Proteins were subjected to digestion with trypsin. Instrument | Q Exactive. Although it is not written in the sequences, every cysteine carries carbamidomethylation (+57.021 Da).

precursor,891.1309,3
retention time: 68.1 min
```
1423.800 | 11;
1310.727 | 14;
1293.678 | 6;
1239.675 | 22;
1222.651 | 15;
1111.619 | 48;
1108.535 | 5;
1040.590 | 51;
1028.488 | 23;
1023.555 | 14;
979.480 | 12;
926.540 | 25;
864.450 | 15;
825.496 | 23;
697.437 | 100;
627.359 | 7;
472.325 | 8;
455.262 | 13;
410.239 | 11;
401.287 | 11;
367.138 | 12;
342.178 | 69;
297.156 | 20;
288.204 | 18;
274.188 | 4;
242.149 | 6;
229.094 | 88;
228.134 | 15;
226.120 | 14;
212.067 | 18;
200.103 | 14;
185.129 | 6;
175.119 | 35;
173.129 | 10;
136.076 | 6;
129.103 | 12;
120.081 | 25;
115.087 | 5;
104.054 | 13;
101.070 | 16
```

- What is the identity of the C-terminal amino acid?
  Arginine (R)

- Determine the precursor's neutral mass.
  Neutral mass: 2670.371 Da; formula: (m/z − 1.00728) × 3.

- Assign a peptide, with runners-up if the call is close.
  NNILQQSTM[+15.9949]AMLAQANTQPQAILR
Confidence: 85%
Other contenders: NNILQQSTMAM[+15.9949]LAQANTQPQAILR, 15%

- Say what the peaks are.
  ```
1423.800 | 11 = y13;
1310.727 | 14 = y12;
1293.678 | 6 = y12-NH3;
1239.675 | 22 = y11;
1222.651 | 15 = y11-NH3;
1111.619 | 48 = y10;
1108.535 | 5 = ?;
1040.590 | 51 = y9;
1028.488 | 23 = b9-H2O;
1023.555 | 14 = y9-NH3;
979.480 | 12 = ?;
926.540 | 25 = y8;
864.450 | 15 = ?;
825.496 | 23 = y7;
697.437 | 100 = y6;
627.359 | 7 = ?;
472.325 | 8 = y4;
455.262 | 13 = b4;
410.239 | 11 = int PQAI;
401.287 | 11 = y3;
367.138 | 12 = ?;
342.178 | 69 = b3;
297.156 | 20 = int PQA;
288.204 | 18 = y2;
274.188 | 4 = ?;
242.149 | 6 = int LQ;
229.094 | 88 = b2;
228.134 | 15 = int NI;
226.120 | 14 = int QP;
212.067 | 18 = b2-NH3;
200.103 | 14 = int AQ;
185.129 | 6 = int LA;
175.119 | 35 = y1;
173.129 | 10 = ?;
136.076 | 6 = ?;
129.103 | 12 = ?;
120.081 | 25 = ?;
115.087 | 5 = ?;
104.054 | 13 = imm(M);
101.070 | 16 = imm(Q)
```